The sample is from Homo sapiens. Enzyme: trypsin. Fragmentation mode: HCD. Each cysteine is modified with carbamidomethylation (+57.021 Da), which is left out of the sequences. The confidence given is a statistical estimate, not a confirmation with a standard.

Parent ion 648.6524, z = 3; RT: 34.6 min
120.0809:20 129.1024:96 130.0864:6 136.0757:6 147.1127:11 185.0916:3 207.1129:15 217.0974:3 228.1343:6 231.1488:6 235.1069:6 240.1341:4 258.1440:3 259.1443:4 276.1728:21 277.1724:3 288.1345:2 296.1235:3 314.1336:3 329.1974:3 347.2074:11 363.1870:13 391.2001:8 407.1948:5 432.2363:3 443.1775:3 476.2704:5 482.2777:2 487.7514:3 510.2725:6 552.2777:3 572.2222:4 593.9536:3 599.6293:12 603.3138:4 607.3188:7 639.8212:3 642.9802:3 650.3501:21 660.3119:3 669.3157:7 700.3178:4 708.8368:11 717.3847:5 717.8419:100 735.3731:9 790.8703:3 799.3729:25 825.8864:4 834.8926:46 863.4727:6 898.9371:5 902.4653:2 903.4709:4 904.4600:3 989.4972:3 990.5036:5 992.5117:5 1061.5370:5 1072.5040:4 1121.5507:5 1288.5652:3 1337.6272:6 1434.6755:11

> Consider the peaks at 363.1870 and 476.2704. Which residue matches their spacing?
A gap of 113.0834 fits leucine or isoleucine (L/I), residue mass 113.0841.

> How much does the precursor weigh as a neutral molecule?
In daltons, 1942.935, from (m/z − 1.00728) × 3.

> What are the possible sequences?
FKAYPSEEEKQMLSEK (99%)

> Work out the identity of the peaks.
| m/z | ion |
|---|---|
| 120.0809 | F immonium |
| 129.1024 | y1-H2O |
| 130.0864 | y1-NH3 |
| 136.0757 | Y immonium |
| 147.1127 | y1 |
| 185.0916 | internal PS |
| 207.1129 | internal AY-CO |
| 235.1069 | internal AY |
| 258.1440 | y2-H2O |
| 259.1443 | b2-NH3 |
| 276.1728 | b2 |
| 296.1235 | internal PSE-H2O |
| 314.1336 | internal PSE |
| 329.1974 | b3-H2O |
| 347.2074 | b3 |
| 363.1870 | y3 |
| 432.2363 | y7++ |
| 443.1775 | internal PSEE |
| 476.2704 | y4 |
| 482.2777 | a4 |
| 487.7514 | y8-H2O++ |
| 510.2725 | b4 |
| 552.2777 | y9-H2O++ |
| 572.2222 | internal PSEEE |
| 599.6293 | y15+++ |
| 607.3188 | b5 |
| 642.9802 | precursor-NH3+++ |
| 660.3119 | b11-H2O++ |
| 669.3157 | b11++ |
| 700.3178 | internal PSEEEK |
| 708.8368 | y12-H2O++ |
| 717.8419 | y12++ |
| 735.3731 | y6 |
| 790.8703 | y13-NH3++ |
| 799.3729 | y13++ |
| 825.8864 | b14-H2O++ |
| 834.8926 | b14++ |
| 863.4727 | y7 |
| 898.9371 | y15++ |
| 992.5117 | y8 |
| 1121.5507 | y9 |
| 1337.6272 | b11 |
| 1434.6755 | y12 |